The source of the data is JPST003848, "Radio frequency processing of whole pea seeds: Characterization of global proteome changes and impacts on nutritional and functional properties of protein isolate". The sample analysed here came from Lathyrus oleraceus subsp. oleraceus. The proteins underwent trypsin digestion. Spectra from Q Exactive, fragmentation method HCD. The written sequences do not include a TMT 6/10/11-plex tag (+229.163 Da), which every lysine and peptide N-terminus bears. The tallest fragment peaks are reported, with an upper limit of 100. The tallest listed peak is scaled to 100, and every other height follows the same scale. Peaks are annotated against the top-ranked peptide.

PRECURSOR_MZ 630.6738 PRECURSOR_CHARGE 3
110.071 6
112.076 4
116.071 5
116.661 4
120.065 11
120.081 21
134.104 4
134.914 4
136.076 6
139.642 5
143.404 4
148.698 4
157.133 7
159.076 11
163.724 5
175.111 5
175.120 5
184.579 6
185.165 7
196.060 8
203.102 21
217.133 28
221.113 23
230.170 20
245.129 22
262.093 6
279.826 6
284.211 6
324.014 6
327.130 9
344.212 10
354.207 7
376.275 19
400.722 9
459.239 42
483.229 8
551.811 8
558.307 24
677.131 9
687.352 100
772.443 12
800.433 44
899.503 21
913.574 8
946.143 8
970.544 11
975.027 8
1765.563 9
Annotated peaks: 120.065: y1 +T; 221.113: y2 +T; 344.212: b1 +N; 459.239: b2 +D; 558.307: b3 +V; 687.352: b4 +E; 800.433: b5 +L; 899.503: b6 +V; 970.544: b7 +A; 203.102: y2-H2O; 772.443: a5; 217.133: PF-CO internal; 245.129: PF internal; 327.130: NDP internal; 120.081: imm F; 230.170: tag ion
First choice: NDVELVAINDPFITT
Confidence: 99%
Modified residues: only the fixed ones
Calculated monoisotopic mass: 1888.9985 Da
Precursor error: +0.6 ppm
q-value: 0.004
Source protein: Glyceraldehyde-3-phosphate dehydrogenase (KIW84_052836, A0A9D4WR48)
Protein positions: 29-43
Precursor neutral mass: 1889.000 Da
Order taken from the database: I8-I13